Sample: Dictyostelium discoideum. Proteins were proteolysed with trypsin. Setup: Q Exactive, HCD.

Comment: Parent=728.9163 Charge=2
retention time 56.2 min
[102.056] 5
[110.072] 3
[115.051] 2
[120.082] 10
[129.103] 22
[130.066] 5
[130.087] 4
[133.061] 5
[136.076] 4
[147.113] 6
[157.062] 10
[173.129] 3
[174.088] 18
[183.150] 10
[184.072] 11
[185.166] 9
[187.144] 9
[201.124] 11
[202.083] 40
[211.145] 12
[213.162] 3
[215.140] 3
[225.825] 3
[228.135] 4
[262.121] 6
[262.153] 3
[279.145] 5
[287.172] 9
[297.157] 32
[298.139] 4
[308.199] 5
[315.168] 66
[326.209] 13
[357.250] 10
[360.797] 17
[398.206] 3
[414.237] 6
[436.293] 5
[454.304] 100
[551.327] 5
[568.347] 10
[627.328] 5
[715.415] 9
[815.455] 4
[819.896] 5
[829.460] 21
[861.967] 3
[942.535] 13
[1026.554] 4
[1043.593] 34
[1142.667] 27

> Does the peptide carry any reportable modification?
None.

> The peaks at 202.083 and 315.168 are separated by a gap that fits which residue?
The match is leucine or isoleucine (L/I): gap 113.085, residue mass 113.084.

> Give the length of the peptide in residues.
13 amino acid residues.

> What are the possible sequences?
NSIVTINFNPPIK
Assignment confidence: 0.99
Other candidates: none in contention

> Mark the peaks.
120.082  immonium F
129.103  y1-18
130.087  y1-17
147.113  y1
173.129  int(SI-28)
174.088  a2
183.150  int(PI-28)
184.072  b2-18
185.166  int(IV-28)
187.144  int(TI-28)
201.124  int(SI)
202.083  b2
211.145  int(PI)
213.162  int(IV)
215.140  int(TI)
228.135  int(IN)
262.121  int(NF)
287.172  a3
297.157  b3-18
298.139  b3-17
308.199  int(PPI)
315.168  b3
357.250  y3
414.237  b4
436.293  y4-18
454.304  y4
568.347  y5
715.415  y6
829.460  y7
942.535  y8
1043.593  y9
1142.667  y10

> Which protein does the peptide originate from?
Discoidin-2 (dscE, P42530), residues 118 to 130.

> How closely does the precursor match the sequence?
The error is +6.5 ppm relative to the theoretical m/z of 728.9116.